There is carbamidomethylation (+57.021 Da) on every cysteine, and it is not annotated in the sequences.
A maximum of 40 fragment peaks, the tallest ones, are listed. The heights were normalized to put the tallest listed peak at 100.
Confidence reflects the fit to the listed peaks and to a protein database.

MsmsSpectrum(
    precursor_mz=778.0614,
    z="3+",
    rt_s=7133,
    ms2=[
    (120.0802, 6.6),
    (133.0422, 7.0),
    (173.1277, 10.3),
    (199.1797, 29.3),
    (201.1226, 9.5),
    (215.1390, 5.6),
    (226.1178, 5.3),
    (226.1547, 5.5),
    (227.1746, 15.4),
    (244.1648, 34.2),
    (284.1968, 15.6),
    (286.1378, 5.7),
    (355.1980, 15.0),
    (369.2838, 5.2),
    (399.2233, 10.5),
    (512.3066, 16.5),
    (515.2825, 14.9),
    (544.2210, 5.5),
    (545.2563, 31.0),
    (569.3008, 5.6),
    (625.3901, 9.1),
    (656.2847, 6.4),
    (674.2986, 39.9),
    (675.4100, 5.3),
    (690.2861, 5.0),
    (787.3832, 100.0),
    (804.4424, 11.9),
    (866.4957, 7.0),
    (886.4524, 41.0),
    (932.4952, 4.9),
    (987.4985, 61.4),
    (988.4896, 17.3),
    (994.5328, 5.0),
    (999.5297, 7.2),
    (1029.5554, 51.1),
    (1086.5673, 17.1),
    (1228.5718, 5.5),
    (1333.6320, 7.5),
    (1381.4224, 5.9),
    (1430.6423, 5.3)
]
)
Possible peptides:
- IIGIDLGTTN(+0.98)SCVTVLEGDEPK (65%)
- IIGIDLGTTNSCVTVLEGDEPK as its M+1 isotope (30%)
The extra dalton could be deamidation or an isotope peak.
Fragment matches under the best match:
| m/z | ion |
|---|---|
| 244.1648 | y2 |
| 545.2563 | y5 |
| 674.2986 | y6 |
| 787.3832 | y7 |
| 886.4524 | y8 |
| 987.4985 | y9 |
| 1333.6320 | y12 |
| 227.1746 | b2 |
| 284.1968 | b3 |
| 512.3066 | b5 |
| 625.3901 | b6 |
| 999.5297 | b10 |
| 1086.5673 | b11 |
| 226.1547 | y2-H2O |
| 355.1980 | y3-H2O |
| 656.2847 | y6-H2O |
| 1430.6423 | y13-H2O |
| 866.4957 | b9-H2O |
| 199.1797 | a2 |
| 173.1277 | internal-VT-CO |
| 201.1226 | internal-VT |
| 286.1378 | internal-GID |
| 399.2233 | internal-IGID |
| 133.0422 | Imm-C(cam) |

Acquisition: The origin of the sample is Staphylococcus aureus. The study asks how Staphylococcus aureus maintains population fitness in stationary phase after growth with excess glucose, proposing that acetate-induced protein damage triggers ClpXP-dependent cell death by degrading antioxidant capacity. Proteomes of a clpP mutant and wild type were compared in stationary phase, with three biological replicates per group. The proteins had been digested by trypsin. Run on Orbitrap Fusion Lumos.